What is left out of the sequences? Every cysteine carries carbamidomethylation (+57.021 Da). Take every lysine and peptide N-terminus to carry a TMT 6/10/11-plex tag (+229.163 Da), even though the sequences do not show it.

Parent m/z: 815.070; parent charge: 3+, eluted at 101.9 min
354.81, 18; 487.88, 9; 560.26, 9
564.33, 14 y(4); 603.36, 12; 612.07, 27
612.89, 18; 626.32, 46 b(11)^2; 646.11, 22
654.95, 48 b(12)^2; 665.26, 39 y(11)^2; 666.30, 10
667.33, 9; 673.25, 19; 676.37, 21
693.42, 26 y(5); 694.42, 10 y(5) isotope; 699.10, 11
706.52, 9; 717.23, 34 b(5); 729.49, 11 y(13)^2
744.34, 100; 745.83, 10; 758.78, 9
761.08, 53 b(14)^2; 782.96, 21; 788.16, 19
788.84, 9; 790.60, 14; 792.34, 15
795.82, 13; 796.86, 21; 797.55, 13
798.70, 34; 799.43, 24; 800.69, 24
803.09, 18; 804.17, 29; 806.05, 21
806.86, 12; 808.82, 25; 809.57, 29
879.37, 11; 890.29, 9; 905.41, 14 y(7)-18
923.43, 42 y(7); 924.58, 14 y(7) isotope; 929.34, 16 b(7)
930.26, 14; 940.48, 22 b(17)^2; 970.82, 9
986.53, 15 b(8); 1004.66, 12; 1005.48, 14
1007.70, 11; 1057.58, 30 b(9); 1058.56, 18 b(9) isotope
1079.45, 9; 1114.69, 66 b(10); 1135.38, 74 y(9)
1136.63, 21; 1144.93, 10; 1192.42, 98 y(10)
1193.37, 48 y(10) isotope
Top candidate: EEGTAVLGAGHGPDTEEEFLR
P(correct): 99%
Calculated monoisotopic mass: 2442.1866 Da; Intensity explained: 49%; Source protein: Family with sequence similarity 98, member C (Fam98c, E9PYD1); Residues: 52-72; Measured neutral mass: 2442.188 Da

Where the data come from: The study's record names Homo sapiens and Mus musculus. Recorded for this sample: material: hippocampus; tmt channels: Ubqln2 knockout and wild type littermates mixed; method: TMT10-plex SPS-MS3, Orbitrap Fusion; fraction: 4. Enzymatic digestion was performed using trypsin. Fragmentation mode: CID. Fragment tolerance: 0.5 m/z.